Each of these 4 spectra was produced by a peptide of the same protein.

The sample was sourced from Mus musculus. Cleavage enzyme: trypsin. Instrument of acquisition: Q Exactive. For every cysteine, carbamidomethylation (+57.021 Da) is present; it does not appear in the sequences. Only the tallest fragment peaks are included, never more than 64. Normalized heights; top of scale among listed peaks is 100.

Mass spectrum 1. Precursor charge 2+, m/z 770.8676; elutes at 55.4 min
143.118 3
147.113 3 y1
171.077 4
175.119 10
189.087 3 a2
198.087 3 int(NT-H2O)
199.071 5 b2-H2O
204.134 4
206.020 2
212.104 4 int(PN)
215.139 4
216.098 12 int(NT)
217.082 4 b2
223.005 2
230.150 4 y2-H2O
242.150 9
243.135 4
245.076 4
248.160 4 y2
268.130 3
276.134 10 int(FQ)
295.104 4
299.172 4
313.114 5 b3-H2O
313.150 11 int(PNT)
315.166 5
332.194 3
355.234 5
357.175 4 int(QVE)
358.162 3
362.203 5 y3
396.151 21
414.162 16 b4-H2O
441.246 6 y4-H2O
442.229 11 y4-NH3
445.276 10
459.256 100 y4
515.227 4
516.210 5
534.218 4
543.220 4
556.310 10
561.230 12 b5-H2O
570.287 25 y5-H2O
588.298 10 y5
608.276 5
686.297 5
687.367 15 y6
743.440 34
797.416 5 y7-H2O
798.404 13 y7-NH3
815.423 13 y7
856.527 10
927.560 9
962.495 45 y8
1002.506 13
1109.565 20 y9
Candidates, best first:
* ESNTFFQVEPNTK (very high)

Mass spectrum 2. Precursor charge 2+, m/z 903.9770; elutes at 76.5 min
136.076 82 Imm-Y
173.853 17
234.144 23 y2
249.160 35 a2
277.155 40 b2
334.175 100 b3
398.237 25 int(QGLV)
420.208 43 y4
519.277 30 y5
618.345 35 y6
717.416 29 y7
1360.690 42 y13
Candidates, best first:
* YLGLTEDQGLVVVDASK (very high)

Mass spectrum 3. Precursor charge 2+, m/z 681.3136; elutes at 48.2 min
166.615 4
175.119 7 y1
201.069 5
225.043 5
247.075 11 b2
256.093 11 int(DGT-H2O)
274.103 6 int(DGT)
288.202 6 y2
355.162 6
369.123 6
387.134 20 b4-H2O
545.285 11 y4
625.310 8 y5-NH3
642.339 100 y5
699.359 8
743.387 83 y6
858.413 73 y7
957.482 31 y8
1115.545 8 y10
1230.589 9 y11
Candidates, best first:
* MDGTVDTPPCLR (very high)

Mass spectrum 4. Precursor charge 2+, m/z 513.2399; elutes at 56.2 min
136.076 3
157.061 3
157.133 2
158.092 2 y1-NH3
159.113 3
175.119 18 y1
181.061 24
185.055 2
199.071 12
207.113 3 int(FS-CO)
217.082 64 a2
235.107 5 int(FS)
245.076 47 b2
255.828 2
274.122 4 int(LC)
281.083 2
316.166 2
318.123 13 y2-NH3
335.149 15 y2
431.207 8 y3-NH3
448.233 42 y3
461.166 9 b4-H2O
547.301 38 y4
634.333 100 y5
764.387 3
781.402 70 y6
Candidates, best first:
* DEFSVLCR (very high)

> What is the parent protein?
Ryanodine receptor 1 (Ryr1, E9PZQ0).